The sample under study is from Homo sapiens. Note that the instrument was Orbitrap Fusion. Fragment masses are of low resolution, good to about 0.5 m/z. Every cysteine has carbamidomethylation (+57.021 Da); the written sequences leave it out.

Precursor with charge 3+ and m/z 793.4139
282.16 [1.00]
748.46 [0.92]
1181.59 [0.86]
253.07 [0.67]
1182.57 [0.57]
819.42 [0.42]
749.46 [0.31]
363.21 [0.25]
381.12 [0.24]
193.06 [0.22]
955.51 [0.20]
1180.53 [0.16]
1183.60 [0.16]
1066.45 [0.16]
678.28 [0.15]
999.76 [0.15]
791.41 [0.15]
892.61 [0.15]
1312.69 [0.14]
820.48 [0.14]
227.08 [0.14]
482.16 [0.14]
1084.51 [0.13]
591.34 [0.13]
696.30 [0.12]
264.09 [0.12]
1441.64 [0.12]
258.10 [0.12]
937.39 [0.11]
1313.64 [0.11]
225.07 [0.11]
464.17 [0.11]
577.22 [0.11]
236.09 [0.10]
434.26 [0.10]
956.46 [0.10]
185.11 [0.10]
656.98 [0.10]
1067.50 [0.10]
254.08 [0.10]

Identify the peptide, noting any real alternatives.
DHQTITIQEMPEK[Label:13C(6)15N(2)]APAGQLPR[Label:13C(6)15N(4)]
Confidence: 99%

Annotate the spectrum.
185.11  y1 +R[Label:13C(6)15N(4)]
282.16  y2 +P
748.46  y7
819.42  y8 +A
955.51  y9 +K[Label:13C(6)15N(2)]
1084.51  y10 +E
1181.59  y11 +P
591.34  y11^2
1312.69  y12 +M
656.98  y12^2
1441.64  y13 +E
892.61  y16^2 +TIQ
999.76  y18^2 +TI
253.07  b2 +DH
381.12  b3 +Q
482.16  b4 +T
696.30  b6 +IT
937.39  b8 +IQ
1066.45  b9 +E
264.09  y2-18
236.09  b2-17
363.21  b3-18
464.17  b4-18
577.22  b5-18
678.28  b6-18
791.41  b7-18
1180.53  b10-17
225.07  a2
749.46  y7 M+1
820.48  y8 M+1
956.46  y9 M+1
1067.50  b9 M+1
1182.57  y11 M+1
1313.64  y12 M+1

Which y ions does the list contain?
y1, y2, y7, y8, y9, y10, y11, y12, y13, y16 and y18.

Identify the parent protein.
DNA replication licensing factor MCM3 (MCM3, P25205), residues 195 to 215.

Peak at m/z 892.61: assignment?
The annotation at m/z 892.61 is y16^2, which stands for the last 16 residues (TIQEMPEKAPAGQLPR), charge 2+.

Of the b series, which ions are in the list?
b2, b3, b4, b6, b8 and b9.